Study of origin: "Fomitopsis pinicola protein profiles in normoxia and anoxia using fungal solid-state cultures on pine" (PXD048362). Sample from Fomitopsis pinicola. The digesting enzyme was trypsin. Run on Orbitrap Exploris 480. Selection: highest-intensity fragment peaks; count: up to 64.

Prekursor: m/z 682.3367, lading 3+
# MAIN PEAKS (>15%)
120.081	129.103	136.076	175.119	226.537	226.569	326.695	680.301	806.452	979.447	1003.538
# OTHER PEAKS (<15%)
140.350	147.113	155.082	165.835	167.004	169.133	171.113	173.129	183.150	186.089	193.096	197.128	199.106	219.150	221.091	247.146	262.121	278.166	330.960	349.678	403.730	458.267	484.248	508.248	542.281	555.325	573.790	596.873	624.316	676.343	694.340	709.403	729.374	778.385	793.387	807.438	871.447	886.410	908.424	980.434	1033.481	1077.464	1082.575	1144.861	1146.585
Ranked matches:
1. TPYKPPDAPVADLGDFADR 99%
Molecular formula: C92H137N23O30 | Calculated monoisotopic mass: 2043.9902 Da | Backbone bonds with an ion: 9 of 18 | Source protein: SUN domain-containing protein (FOMPIDRAFT_1138713, S8EMY1) | Position in protein: 524-542 | Neutral mass: 2043.988 Da | Order taken from the database: T1-P2, Y3-K4, P5-P9, G14-D15, F16-D18
Fragment ions: 120.08 = imm. F, 136.08 = imm. Y, 171.11 = a2, 175.12 = y1, 199.11 = b2, 484.25 = b9^2+, 508.25 = y4, 676.34 = parent-H2O^3+, 680.30 = y6, 778.39 = y15^2+, 793.39 = y7, 908.42 = y8, 979.45 = y9